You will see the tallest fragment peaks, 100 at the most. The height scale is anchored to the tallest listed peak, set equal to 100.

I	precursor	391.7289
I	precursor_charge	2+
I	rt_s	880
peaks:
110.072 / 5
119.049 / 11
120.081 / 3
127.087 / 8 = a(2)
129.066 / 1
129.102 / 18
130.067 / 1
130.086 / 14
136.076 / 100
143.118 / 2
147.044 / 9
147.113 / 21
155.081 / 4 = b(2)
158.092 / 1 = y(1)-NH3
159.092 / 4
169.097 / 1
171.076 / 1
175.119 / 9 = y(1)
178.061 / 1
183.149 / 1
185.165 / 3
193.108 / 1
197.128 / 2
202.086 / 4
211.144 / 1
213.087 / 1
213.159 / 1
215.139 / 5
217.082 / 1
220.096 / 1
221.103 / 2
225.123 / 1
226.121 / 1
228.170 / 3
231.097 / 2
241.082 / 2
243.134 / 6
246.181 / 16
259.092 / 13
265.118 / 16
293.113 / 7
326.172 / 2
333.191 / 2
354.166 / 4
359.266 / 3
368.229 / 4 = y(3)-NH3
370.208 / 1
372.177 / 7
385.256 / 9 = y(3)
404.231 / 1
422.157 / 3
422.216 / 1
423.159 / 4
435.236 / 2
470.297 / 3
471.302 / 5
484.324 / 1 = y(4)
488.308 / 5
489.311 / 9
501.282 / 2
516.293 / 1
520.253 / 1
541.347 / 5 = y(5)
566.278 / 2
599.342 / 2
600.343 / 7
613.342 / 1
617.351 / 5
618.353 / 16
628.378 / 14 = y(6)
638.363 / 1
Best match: GPSGVPLR
Confidence: 0.90
Lower-ranked matches: none
Modified residues: none; Monoisotopic mass: 781.4446 Da; Precursor mass error: -1.8 ppm; Explained intensity: 13%; Bond coverage: 5 of 7; Protein: Mucin-5AC (MUC5AC, P98088); Location: 48-55; Species: Homo sapiens

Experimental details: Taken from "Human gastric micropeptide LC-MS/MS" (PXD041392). Species sampled: Homo sapiens. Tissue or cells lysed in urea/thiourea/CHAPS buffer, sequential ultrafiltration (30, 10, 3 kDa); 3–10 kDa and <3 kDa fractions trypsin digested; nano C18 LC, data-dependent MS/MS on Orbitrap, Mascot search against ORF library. Protease for the digest: trypsin. Fragmentation: HCD; instrument: Orbitrap Fusion Lumos.